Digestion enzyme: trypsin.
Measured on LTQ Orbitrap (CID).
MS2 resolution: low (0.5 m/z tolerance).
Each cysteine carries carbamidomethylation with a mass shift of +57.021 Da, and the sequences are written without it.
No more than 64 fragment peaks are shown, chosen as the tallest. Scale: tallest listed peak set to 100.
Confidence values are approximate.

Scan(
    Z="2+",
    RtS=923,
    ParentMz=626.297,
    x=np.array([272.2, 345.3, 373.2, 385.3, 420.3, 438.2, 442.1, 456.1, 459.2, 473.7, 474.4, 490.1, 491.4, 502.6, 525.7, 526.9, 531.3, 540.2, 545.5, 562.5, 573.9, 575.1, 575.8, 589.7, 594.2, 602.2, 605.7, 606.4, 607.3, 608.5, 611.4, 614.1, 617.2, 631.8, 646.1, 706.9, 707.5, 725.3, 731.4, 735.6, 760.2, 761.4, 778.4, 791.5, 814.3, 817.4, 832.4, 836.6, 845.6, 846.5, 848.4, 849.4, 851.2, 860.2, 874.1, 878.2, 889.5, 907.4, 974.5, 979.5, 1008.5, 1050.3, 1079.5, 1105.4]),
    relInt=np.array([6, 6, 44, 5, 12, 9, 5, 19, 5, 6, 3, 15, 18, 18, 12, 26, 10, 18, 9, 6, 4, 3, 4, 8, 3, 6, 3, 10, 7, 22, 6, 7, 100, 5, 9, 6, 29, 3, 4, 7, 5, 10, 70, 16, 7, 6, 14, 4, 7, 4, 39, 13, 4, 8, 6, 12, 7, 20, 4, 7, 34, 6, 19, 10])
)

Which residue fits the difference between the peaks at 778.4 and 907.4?
A residue mass of 129.0, that of glutamate (E), matches the observed gap of 129.0.

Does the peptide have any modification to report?
No.

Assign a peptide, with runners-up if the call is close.
TAATEATDACIK (confidence 99%)

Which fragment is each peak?
mz,ion
420.3,y3
491.4,y4
606.4,y5
707.5,y6
778.4,y7
907.4,y8
1008.5,y9
1079.5,y10
540.2,y10++
345.3,b4
761.4,b8
832.4,b9
1105.4,b11
889.5,y8-H2O
456.1,b5-H2O
814.3,b9-H2O
974.5,b10-H2O
617.2,precursor-H2O++